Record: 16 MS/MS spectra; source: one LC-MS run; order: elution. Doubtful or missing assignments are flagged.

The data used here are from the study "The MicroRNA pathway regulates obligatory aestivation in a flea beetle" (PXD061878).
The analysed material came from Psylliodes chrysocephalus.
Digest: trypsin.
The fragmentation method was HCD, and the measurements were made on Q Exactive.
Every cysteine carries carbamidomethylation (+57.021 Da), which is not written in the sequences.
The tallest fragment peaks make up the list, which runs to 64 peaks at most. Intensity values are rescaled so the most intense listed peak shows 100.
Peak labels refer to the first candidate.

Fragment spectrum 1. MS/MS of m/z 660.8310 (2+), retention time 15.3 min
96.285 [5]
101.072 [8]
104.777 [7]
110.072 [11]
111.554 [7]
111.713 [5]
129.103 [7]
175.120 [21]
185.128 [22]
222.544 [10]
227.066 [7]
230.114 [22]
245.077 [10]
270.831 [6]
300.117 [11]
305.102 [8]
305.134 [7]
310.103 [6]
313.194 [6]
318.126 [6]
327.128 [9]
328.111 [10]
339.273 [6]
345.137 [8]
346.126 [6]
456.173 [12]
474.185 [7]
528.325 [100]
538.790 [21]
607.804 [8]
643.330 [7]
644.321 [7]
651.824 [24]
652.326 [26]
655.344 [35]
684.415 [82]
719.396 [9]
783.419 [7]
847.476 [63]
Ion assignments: 175.120 is y_1; 528.325 is y_4; 684.415 is y_6; 847.476 is y_7; 538.790 is y_9^2+; 245.077 is b_2; 346.126 is b_3; 474.185 is b_4; 227.066 is b_2-18; 328.111 is b_3-18; 456.173 is b_4-18; 318.126 is a_3; 651.824 is precursor-18^2+; 652.326 is precursor-17^2+; 230.114 is int. TQ; 101.072 is Q immonium
Candidates, best first:
- EDTQYGVPQKR [95%]
Precursor error: +0.4 ppm
From protein: Small ribosomal subunit protein RACK1 (PSYICH_LOCUS9786, A0A9P0D1D7)

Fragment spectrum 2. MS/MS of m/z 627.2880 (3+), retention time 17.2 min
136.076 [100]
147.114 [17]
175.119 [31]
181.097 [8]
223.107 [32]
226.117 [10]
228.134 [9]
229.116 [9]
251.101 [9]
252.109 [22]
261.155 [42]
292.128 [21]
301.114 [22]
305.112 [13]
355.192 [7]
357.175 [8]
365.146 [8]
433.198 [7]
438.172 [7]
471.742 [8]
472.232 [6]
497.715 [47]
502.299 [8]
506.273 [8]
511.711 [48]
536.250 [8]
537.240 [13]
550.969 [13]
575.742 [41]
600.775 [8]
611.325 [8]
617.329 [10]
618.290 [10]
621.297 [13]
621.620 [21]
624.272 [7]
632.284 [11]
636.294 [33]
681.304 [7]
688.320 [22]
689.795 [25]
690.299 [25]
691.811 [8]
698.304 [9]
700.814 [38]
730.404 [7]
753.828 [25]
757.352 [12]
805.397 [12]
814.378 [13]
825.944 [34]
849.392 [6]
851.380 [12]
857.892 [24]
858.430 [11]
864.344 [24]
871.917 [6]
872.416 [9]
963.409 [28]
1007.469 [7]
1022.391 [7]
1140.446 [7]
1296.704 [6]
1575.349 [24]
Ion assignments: no ion series assigned
Candidates, best first: no confident match

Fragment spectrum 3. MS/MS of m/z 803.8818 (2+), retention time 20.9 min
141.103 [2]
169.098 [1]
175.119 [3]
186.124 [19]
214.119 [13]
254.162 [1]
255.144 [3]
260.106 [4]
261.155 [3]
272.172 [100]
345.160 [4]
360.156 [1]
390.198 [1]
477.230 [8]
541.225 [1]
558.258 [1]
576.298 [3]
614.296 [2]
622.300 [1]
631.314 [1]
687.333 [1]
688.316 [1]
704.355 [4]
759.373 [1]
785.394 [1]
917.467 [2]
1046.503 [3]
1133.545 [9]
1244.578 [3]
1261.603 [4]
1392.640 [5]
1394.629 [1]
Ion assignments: no ion series assigned
Candidates, best first: not identified

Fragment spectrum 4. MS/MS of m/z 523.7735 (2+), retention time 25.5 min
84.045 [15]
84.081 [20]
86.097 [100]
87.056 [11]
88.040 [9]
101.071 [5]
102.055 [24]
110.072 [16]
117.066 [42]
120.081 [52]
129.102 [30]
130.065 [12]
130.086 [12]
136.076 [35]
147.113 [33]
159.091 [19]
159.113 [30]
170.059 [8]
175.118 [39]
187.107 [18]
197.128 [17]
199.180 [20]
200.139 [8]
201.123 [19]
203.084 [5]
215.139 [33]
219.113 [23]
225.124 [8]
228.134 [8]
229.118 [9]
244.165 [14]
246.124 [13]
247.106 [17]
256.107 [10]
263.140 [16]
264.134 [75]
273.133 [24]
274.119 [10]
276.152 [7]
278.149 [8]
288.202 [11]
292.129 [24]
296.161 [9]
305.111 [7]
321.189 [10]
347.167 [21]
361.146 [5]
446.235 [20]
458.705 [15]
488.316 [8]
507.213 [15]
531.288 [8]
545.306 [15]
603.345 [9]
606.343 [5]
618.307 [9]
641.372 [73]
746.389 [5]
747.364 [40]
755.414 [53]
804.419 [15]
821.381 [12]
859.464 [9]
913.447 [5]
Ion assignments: 175.118 is y_1; 288.202 is y_2; 488.316 is y_4; 603.345 is y_5; 804.419 is y_7; 225.124 is b_2-18; 102.055 is a_1; 215.139 is a_2; 84.045 is E-18 immonium; 86.097 is L/I immonium; 87.056 is N immonium; 88.040 is D immonium
Candidates, best first:
- EISNDSLIR [70%]
- SLDLDVQEK [5%]
The fragments do not clearly separate these candidates.

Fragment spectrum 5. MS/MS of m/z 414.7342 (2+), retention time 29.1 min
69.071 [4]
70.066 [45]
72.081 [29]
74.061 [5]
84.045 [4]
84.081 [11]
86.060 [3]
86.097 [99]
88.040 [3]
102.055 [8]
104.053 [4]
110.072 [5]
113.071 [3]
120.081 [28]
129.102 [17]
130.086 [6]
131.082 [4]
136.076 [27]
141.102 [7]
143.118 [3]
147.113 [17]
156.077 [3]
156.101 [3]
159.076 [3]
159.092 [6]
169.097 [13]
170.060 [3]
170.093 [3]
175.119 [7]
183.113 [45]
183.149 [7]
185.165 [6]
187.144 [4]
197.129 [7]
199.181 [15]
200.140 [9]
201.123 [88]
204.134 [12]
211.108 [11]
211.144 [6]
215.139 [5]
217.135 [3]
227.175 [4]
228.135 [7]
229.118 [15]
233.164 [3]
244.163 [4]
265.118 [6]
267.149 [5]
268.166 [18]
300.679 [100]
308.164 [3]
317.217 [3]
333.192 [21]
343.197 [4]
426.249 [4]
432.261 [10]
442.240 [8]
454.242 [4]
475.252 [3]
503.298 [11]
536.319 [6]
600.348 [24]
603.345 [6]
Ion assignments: 147.113 is y_1; 333.192 is y_2; 432.261 is y_3; 503.298 is y_4; 600.348 is y_5; 300.679 is y_5^2+; 229.118 is b_2; 129.102 is y_1-18; 130.086 is y_1-17; 211.108 is b_2-18; 308.164 is b_3-18; 102.055 is a_1; 201.123 is a_2; 141.102 is int. PA-28; 169.097 is int. PA; 197.129 is int. VP; 268.166 is int. VPA; 454.242 is int. PAVW; 70.066 is P immonium; 72.081 is V immonium; 84.045 is E-18 immonium; 84.081 is K-17 immonium; 159.092 is W immonium
Candidates, best first:
- EVPAVWK [85%]
Precursor error: -0.4 ppm
From protein: Anamorsin homolog (PSYICH_LOCUS10497, A0A9P0GDS1)

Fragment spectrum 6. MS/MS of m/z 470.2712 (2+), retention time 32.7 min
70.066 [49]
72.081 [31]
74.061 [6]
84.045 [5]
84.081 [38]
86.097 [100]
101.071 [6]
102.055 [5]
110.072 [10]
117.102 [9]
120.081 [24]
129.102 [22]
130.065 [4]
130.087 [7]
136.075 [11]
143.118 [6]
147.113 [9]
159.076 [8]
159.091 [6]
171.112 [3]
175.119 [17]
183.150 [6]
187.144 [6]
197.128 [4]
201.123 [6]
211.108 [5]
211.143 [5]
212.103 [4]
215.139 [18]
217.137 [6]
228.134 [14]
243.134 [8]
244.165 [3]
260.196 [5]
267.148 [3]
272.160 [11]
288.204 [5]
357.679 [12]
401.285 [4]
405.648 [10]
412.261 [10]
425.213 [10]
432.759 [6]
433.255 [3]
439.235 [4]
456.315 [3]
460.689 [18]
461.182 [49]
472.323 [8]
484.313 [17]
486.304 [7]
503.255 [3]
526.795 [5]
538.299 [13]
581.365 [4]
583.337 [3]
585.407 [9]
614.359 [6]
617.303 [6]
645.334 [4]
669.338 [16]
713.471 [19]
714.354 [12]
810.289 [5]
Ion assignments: 175.119 is y_1; 201.123 is b_2; 425.213 is b_4; 538.299 is b_5; 74.061 is a_1; 72.081 is V immonium; 86.097 is L/I immonium; 110.072 is H immonium
Candidates, best first:
- TVHSILNR [15%]
- TVHSIINR [15%]
These differ only by I and L, which have the same mass.

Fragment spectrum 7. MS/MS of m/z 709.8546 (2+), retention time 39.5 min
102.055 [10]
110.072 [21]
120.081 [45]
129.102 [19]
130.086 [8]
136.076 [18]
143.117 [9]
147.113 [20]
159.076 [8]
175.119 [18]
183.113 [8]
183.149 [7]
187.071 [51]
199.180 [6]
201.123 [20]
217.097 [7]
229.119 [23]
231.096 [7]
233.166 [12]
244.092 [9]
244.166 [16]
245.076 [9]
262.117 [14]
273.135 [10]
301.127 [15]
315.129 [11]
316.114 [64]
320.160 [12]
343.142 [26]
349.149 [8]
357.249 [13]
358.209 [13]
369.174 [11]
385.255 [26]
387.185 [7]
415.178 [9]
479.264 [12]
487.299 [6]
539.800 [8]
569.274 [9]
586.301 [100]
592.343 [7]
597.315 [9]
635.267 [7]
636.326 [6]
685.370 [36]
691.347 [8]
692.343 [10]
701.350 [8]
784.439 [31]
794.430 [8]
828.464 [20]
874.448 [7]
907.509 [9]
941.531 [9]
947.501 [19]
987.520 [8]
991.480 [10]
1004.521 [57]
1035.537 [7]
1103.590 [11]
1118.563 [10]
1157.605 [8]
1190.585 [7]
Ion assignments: 175.119 is y_1; 874.448 is y_7; 987.520 is y_8; 1118.563 is y_9; 301.127 is b_2; 415.178 is y_3-17; 273.135 is a_2; 102.055 is E immonium; 110.072 is H immonium; 136.076 is Y immonium
Candidates, best first:
- HYMITLEVPCR [45%]
- DLADAQVEITTDK [5%]
The fragments do not clearly separate these candidates.
Probable co-eluting peptide: IIDHILQSDIRP, charge 2, m/z 710.40; its peaks: 385.255 is y_3; 592.343 is b_5; 941.531 is y_8; 1035.537 is b_9

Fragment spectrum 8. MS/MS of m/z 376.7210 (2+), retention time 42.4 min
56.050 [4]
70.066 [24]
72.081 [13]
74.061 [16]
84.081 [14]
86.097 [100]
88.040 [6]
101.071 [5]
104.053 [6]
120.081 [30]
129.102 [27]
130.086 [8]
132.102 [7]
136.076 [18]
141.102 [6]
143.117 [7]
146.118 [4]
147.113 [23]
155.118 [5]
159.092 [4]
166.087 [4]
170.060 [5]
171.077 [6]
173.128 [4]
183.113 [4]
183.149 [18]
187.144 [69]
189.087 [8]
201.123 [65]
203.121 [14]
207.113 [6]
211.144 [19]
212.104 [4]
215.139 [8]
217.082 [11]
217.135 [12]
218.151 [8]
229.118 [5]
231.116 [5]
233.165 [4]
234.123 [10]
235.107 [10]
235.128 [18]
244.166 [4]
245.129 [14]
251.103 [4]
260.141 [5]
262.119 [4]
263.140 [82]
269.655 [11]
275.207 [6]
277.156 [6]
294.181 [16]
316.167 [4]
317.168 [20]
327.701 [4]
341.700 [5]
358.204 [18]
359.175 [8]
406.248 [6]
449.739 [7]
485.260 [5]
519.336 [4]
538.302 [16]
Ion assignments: no ion series assigned
Candidates, best first: unidentified

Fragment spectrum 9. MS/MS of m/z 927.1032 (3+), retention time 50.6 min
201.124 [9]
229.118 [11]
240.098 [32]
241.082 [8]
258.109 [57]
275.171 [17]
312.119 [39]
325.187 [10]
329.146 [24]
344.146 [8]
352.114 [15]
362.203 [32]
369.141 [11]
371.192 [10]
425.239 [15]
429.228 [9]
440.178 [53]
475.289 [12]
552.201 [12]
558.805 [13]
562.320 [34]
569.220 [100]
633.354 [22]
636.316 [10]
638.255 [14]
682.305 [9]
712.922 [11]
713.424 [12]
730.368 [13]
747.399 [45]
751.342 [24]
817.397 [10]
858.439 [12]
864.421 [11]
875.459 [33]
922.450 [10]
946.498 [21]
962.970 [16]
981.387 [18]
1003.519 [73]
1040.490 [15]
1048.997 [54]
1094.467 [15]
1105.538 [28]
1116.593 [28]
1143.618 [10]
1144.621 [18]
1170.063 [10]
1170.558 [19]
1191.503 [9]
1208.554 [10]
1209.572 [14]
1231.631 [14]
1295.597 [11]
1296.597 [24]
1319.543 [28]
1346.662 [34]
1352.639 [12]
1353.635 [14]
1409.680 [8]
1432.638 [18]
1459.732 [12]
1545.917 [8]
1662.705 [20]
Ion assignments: no ion series assigned
Candidates, best first: unknown

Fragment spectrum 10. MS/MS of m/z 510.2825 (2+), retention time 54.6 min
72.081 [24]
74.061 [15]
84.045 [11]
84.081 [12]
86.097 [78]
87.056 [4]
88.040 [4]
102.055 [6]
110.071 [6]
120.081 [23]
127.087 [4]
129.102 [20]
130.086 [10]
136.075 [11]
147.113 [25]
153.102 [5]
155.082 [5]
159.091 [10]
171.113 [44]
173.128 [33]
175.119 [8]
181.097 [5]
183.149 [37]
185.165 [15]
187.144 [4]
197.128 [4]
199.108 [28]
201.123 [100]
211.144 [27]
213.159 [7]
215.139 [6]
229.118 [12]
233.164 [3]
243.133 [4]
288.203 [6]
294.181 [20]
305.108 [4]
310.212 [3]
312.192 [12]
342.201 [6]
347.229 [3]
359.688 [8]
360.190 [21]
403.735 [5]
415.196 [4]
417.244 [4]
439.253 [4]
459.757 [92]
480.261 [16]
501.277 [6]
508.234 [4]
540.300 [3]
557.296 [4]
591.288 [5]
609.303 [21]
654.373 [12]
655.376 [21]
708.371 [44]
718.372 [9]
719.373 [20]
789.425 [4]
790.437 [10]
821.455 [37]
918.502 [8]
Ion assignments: no ion series assigned
Candidates, best first: none found

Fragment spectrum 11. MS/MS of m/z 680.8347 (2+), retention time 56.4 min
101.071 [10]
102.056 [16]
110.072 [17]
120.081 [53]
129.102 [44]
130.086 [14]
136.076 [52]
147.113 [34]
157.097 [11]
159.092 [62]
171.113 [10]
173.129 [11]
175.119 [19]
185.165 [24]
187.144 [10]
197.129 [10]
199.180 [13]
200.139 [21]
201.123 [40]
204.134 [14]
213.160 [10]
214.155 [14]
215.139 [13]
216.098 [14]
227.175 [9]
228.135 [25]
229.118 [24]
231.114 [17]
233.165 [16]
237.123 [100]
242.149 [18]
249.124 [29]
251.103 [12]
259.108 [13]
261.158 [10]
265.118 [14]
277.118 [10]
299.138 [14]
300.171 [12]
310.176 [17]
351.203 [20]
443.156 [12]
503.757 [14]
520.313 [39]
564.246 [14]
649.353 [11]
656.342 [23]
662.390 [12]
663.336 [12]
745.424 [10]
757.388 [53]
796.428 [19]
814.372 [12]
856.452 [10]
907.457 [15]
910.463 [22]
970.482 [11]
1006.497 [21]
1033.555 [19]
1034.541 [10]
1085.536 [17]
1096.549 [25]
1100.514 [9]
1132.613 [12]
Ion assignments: no ion series assigned
Candidates, best first: no confident match

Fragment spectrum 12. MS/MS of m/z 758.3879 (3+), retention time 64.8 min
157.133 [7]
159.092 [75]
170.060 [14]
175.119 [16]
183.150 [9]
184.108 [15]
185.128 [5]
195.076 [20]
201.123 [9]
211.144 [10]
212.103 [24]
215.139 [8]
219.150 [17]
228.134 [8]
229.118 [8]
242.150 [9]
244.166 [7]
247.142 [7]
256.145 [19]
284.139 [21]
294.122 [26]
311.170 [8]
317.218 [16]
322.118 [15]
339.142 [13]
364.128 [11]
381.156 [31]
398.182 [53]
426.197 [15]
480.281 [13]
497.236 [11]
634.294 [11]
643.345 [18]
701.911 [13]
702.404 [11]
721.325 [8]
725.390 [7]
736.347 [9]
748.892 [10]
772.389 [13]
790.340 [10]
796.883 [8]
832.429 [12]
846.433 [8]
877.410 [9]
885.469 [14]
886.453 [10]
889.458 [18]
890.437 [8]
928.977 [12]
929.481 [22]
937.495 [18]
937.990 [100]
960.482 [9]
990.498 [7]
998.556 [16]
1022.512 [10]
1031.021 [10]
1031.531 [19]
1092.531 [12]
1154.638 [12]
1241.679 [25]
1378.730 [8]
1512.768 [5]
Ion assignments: no ion series assigned
Candidates, best first: not identified

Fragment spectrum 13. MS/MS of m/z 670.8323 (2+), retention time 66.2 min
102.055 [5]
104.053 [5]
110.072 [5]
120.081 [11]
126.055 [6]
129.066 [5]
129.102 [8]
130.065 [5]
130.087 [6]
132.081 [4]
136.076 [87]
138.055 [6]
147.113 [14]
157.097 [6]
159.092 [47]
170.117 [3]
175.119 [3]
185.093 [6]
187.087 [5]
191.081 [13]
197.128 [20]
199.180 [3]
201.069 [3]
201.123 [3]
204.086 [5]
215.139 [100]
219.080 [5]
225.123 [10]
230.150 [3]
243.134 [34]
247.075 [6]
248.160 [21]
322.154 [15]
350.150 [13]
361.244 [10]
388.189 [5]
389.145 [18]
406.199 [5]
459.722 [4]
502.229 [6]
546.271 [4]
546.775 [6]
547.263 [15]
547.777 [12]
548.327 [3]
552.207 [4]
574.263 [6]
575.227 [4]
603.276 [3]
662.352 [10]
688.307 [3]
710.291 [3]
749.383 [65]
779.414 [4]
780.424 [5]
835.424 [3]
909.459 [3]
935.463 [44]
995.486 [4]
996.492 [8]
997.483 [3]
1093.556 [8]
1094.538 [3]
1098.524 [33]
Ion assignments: 147.113 is y_1; 248.160 is y_2; 361.244 is y_3; 662.352 is y_5; 749.383 is y_6; 935.463 is y_7; 1098.524 is y_8; 243.134 is b_2; 406.199 is b_3; 129.102 is y_1-18; 130.087 is y_1-17; 230.150 is y_2-18; 459.722 is y_7-17^2+; 225.123 is b_2-18; 388.189 is b_3-18; 574.263 is b_4-18; 102.055 is a_1; 215.139 is a_2; 322.154 is int. YW-28; 350.150 is int. YW; 389.145 is int. WSD; 502.229 is int. SDWI; 552.207 is int. YWSD; 575.227 is int. WSDW; 136.076 is Y immonium; 159.092 is W immonium
Candidates, best first:
- EIYWSDWITK [98%]
Precursor error: +3.9 ppm
From protein: Nidogen (PSYICH_LOCUS5710, A0A9P0GBN4)

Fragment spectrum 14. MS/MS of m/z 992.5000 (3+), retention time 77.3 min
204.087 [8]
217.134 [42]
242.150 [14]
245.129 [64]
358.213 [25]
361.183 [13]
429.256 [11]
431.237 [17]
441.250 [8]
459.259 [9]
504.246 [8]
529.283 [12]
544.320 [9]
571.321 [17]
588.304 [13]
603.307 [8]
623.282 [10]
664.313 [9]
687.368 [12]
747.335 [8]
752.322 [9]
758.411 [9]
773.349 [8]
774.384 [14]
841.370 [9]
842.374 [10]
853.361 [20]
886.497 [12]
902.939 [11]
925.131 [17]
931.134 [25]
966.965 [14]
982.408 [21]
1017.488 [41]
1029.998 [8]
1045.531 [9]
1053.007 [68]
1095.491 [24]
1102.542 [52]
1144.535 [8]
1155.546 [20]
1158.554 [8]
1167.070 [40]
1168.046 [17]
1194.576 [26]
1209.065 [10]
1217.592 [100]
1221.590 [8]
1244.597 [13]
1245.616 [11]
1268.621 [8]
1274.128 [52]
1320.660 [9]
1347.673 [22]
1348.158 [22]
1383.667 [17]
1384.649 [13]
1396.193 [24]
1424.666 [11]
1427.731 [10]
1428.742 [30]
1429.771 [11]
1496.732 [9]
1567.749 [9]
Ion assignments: no ion series assigned
Candidates, best first: unassigned

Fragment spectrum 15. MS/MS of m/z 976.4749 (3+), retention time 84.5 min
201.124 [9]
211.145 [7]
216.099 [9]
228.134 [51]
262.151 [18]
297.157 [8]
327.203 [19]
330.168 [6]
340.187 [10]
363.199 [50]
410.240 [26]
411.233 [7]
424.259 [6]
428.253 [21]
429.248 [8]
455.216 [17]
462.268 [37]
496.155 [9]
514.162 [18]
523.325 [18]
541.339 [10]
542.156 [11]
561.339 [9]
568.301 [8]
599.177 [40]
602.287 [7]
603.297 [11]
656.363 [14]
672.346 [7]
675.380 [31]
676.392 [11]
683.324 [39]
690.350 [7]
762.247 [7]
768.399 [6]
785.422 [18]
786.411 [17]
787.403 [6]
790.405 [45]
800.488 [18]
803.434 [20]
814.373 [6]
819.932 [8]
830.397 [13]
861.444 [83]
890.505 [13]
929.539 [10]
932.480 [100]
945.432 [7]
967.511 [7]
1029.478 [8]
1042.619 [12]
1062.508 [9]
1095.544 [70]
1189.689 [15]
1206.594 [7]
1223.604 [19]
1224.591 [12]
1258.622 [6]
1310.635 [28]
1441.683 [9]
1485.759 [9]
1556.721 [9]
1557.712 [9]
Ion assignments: no ion series assigned
Candidates, best first: no reliable match

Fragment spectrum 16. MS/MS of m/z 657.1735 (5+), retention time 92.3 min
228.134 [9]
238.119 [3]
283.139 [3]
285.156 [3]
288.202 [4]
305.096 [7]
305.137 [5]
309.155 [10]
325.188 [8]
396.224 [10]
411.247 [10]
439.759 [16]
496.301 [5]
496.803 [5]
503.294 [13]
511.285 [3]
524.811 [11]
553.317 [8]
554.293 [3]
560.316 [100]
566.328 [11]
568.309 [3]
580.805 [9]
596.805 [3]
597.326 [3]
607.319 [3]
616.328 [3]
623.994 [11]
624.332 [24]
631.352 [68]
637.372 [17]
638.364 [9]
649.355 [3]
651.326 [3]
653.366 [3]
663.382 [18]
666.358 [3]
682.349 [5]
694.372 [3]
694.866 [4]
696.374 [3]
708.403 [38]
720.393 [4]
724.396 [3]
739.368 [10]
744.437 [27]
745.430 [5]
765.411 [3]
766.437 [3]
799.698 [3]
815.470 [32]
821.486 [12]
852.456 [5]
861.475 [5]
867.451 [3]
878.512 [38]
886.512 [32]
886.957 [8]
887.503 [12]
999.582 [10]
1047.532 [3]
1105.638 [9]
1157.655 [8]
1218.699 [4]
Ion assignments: no ion series assigned
Candidates, best first: unassigned